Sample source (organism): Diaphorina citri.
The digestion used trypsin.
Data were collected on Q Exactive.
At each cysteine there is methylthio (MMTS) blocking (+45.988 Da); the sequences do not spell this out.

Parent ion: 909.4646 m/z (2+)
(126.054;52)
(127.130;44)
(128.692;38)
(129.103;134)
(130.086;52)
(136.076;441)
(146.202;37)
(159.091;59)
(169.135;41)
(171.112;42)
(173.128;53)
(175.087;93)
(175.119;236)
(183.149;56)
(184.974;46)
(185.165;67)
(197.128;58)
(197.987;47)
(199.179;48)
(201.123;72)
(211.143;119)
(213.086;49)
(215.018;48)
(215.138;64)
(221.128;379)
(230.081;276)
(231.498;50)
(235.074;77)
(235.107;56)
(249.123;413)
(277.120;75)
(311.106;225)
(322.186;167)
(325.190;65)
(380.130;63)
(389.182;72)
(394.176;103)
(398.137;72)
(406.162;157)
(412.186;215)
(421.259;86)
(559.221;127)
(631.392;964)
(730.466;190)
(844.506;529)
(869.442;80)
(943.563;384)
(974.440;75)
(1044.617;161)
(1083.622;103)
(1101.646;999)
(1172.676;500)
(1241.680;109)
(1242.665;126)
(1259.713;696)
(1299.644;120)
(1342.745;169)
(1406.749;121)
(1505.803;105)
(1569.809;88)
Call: TFYM(ox)SAGTVNVPIVFR, 99%
Modifications: oxidation on M4
Elemental formula: C84H128N20O23S
Calculated mass: 1816.9182 Da
Precursor error: -1.9 ppm
Protein: Pyruvate dehydrogenase E1 component subunit beta (LOC103507242, A0A3Q0INT3)
Organism: Diaphorina citri
Peak annotations: 136.076 is imm. Y, 169.135 is internal VP-CO, 173.128 is internal TV-CO, 175.119 is y1, 183.149 is internal PI-CO, 197.128 is internal VP, 201.123 is internal TV, 211.143 is internal PI, 221.128 is a2, 235.074 is internal M(ox)S, 249.123 is b2, 311.106 is internal YM(ox), 322.186 is y2, 380.130 is internal YM(ox)S-H2O, 394.176 is b3-H2O, 398.137 is internal YM(ox)S, 412.186 is b3, 421.259 is y3, 559.221 is b4, 631.392 is y5, 730.466 is y6, 844.506 is y7, 943.563 is y8, 974.440 is b9, 1044.617 is y9, 1083.622 is y10-H2O, 1101.646 is y10, 1172.676 is y11, 1259.713 is y12, 1342.745 is y13-CH4SO, 1406.749 is y13, 1505.803 is y14-CH4SO, 1569.809 is y14